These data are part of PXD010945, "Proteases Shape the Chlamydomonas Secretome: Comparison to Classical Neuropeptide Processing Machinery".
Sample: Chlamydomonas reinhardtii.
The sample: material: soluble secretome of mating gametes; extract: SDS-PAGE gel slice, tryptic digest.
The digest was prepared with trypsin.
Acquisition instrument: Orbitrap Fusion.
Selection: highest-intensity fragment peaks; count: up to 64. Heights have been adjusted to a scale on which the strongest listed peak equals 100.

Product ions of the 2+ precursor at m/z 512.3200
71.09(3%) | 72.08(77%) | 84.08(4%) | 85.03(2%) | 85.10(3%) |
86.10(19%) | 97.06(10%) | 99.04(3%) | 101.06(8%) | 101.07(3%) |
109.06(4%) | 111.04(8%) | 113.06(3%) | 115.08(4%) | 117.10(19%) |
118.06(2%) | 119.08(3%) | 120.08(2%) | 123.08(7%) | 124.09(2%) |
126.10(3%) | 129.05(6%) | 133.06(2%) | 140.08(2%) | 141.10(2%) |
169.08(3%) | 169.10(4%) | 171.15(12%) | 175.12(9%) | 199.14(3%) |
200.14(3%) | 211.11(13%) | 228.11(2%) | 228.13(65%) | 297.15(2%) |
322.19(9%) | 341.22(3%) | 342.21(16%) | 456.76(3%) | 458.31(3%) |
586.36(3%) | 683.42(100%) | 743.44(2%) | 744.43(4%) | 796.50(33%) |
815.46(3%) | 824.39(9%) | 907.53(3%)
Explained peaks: 175.12 -> y1 +R; 458.31 -> y4 +ALV; 586.36 -> y5 +Q; 683.42 -> y6 +P; 342.21 -> y6^2; 796.50 -> y7 +L; 228.13 -> b2 +VQ; 341.22 -> b3 +L; 907.53 -> y8-17; 211.11 -> b2-17; 200.14 -> a2; 297.15 -> internal PQA; 72.08 -> immonium V; 86.10 -> immonium L/I; 101.07 -> immonium Q
First choice: VQLPQALVR, probability 0.99
Molecular formula: C46H82N14O12 | Theoretical neutral mass: 1022.6237 Da | Mass error: +1.7 ppm | Organism: Chlamydomonas reinhardtii | Measured neutral mass: 1022.625 Da